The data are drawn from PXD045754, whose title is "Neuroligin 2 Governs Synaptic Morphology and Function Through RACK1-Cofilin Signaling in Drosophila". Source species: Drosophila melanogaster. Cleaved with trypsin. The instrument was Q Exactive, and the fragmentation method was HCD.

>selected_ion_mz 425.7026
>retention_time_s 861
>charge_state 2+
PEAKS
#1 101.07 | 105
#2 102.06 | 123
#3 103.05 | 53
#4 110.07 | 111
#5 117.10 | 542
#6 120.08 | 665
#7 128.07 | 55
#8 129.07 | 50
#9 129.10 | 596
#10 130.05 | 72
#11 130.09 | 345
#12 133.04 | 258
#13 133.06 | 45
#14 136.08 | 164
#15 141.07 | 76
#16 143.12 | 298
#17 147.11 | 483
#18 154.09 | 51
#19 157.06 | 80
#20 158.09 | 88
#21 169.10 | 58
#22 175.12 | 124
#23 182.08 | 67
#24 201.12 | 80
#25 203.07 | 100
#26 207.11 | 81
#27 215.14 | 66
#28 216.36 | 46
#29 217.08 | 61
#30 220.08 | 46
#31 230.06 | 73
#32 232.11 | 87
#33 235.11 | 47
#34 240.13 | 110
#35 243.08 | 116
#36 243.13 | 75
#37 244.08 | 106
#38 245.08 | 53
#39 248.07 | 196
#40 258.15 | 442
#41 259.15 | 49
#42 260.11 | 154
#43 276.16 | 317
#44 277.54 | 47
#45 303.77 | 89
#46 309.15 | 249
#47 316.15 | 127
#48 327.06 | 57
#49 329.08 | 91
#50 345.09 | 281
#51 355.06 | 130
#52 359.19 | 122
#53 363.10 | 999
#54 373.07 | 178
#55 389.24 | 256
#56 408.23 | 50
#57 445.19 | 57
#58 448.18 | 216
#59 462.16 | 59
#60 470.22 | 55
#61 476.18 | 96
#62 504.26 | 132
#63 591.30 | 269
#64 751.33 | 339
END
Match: VC(cam)SDIEK 0.99
Modifications: carbamidomethylation on C2
Monoisotopic mass: 849.3902 Da
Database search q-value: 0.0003
Taxon: Drosophila melanogaster
Stretches of unproven order: none
Fragment ions: {"imm. E": 102.06, "y1-H2O": 129.10, "y1-NH3": 130.09, "imm. C(cam)": 133.04, "y1": 147.11, "a2": 232.11, "y2-H2O": 258.15, "b2": 260.11, "y2": 276.16, "SDI internal": 316.15, "C(cam)SD-H2O internal": 345.09, "C(cam)SD internal": 363.10, "y3": 389.24, "b4": 462.16, "C(cam)SDI internal": 476.18, "y4": 504.26, "y5": 591.30, "y6": 751.33}